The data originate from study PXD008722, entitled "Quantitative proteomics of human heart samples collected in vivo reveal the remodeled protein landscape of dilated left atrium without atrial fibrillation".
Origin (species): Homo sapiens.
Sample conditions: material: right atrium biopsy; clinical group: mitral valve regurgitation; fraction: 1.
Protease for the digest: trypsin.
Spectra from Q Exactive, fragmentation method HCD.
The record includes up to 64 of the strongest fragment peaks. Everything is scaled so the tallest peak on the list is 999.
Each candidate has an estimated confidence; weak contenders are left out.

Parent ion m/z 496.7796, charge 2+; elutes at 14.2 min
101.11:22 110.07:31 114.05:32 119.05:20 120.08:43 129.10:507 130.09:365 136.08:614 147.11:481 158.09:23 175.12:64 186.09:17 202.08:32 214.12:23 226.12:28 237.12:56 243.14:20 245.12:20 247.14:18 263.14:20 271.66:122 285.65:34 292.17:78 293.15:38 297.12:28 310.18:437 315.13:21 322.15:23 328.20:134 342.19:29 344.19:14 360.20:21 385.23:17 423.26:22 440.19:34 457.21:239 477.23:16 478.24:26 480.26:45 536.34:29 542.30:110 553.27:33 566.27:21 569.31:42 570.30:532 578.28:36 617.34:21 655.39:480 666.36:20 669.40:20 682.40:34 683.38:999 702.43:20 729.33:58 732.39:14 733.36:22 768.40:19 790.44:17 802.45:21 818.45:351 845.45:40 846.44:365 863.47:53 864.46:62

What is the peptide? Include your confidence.
ANRDLIYK
Confidence in the match: confident

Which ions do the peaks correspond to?
101.11: immonium K, 129.10: y1-H2O, 130.09: y1-NH3, 136.08: immonium Y, 147.11: y1, 158.09: a2, 186.09: b2, 285.65: b5++, 292.17: y2-H2O, 293.15: y2-NH3, 310.18: y2, 342.19: b3, 423.26: y3, 440.19: b4-NH3, 457.21: b4, 536.34: y4, 542.30: a5, 553.27: b5-NH3, 570.30: b5, 655.39: a6, 666.36: b6-NH3, 683.38: b6, 790.44: y6-NH3, 818.45: a7, 846.44: b7

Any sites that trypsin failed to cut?
The enzyme failed to cut after R3, giving a count of 1.